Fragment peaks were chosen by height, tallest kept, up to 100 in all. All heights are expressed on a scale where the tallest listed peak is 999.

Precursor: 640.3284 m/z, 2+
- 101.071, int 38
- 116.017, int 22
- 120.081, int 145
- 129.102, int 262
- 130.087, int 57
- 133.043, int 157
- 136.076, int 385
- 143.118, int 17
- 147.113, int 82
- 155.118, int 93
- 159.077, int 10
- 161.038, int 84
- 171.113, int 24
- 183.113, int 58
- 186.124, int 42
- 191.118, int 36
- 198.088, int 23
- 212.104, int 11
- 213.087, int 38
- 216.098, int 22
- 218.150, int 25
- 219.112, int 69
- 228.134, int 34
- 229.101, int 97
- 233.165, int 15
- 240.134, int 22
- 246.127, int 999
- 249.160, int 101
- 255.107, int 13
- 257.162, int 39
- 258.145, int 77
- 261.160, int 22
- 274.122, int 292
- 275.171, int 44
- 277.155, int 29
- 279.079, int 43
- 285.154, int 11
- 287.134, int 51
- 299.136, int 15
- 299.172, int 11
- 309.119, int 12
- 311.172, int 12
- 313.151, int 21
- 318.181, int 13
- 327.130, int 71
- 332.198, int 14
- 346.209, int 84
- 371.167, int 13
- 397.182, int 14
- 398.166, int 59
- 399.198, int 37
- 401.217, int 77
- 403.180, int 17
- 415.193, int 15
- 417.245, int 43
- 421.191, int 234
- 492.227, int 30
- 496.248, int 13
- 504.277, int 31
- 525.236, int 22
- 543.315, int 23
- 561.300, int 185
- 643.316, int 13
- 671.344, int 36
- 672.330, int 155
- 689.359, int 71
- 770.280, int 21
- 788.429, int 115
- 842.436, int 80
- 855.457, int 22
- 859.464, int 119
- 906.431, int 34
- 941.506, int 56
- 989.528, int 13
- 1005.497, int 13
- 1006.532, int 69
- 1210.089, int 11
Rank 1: C(+57.02)LFAVQGSAAQK (confidence 99%)
Chemical formula: C55H90N16O17S
Monoisotopic mass: 1278.6391 Da
Intensity explained: 70%
Cleavages seen: 10 of 11
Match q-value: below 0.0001
Protein match: Isoleucine--tRNA ligase (ileS, A0A0B7GSV4)
Residues: 213-224
Neutral mass: 1278.642 Da
Order taken from the database: C1-L2
Peak annotations: a(2) (246.13), b(2) (274.12), y(1)-H2O (129.10), b(3) (421.19), y(6) (561.30), a(1) (133.04), y(7)-NH3 (672.33), Imm-F (120.08), y(9) (859.46), y(8) (788.43), y(3) (346.21), y(1) (147.11), y(9)-NH3 (842.44), y(2)-NH3 (258.15), y(7) (689.36), y(10) (1006.53), internal FA (219.11), y(1)-NH3 (130.09), internal GSAA (287.13), y(2) (275.17), y(4) (417.25), y(2)-H2O (257.16), Imm-Q (101.07), y(7)-H2O (671.34), internal FA-CO (191.12), internal VQ (228.13), y(5) (504.28), b(4) (492.23), internal AV (171.11), internal GSA-H2O (198.09), internal GSA (216.10), internal LF (261.16), internal AV-CO (143.12), b(3)-H2O (403.18), internal LF-CO (233.17), internal LFA (332.20), internal FAV (318.18), internal VQG (285.15), internal AVQ (299.17), internal SA (159.08)

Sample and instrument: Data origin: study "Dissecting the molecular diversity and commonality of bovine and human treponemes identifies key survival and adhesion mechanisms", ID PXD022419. Proteolytic enzyme: trypsin. MS used: Q Exactive.